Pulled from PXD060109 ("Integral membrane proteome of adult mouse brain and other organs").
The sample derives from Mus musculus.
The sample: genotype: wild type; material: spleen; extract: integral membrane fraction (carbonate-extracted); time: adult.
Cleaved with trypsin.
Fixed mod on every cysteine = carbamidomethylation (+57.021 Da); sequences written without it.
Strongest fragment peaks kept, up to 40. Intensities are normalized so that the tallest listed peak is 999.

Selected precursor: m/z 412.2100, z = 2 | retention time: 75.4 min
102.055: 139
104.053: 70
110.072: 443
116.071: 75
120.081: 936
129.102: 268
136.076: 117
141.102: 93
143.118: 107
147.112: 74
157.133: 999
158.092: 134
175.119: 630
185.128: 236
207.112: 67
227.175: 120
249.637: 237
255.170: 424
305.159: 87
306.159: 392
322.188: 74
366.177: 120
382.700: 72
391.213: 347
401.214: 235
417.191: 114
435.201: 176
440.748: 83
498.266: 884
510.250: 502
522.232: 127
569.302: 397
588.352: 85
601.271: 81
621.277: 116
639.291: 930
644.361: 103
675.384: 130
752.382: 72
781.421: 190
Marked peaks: 157.133 a2 | 120.081 F immonium | 639.291 y5 | 175.119 y1 | 510.250 y4 | 185.128 b2 | 102.055 E immonium | 158.092 y1-NH3 | 621.277 y5-H2O | 305.159 y2-NH3 | 322.188 y2 | 752.382 y6 | 104.053 M immonium
Interpretation: ALEGMFR (99%)
Matched intensity: 47%; Backbone bonds with an ion: 5 of 6; Taxon: Mus musculus; Observed mass: 822.405 Da